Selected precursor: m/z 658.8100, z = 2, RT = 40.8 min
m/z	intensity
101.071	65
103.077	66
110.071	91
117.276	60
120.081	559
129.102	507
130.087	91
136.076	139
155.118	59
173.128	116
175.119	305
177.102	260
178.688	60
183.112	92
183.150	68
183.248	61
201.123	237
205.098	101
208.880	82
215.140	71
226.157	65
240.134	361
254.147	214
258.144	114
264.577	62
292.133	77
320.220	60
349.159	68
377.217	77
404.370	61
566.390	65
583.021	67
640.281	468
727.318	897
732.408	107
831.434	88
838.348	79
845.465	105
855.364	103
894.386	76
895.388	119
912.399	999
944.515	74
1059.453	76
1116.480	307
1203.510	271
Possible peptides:
- LSGFGQSGSFC[Propionamide]R [90%]
PTMs: propionamide on C11; Mass error: +5.7 ppm; Matched intensity: 65%; Bonds covered: 9 of 11; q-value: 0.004; From protein: Alpha-methylacyl-CoA racemase (AMACR, Q9UHK6); Location: 107-118; Taxon: Homo sapiens; Precursor neutral mass: 1315.605 Da
Assigned peaks:
mz,ion
101.071,imm(Q)
120.081,imm(F)
173.128,a2
175.119,y1
183.112,b2-H2O
201.123,b2
240.134,b3-H2O
258.144,b3
349.159,y2
640.281,y5
727.318,y6
838.348,y7-NH3
855.364,y7
894.386,y8-H2O
895.388,y8-NH3
912.399,y8
1059.453,y9
1116.480,y10
1203.510,y11

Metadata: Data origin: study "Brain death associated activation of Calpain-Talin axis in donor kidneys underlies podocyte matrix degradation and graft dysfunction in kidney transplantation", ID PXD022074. Sampled organism(s): Homo sapiens. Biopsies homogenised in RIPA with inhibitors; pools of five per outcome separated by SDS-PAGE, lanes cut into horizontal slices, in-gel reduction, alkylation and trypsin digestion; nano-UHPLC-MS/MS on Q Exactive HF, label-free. The enzyme used for digestion was trypsin. These spectra were measured on Q Exactive HF.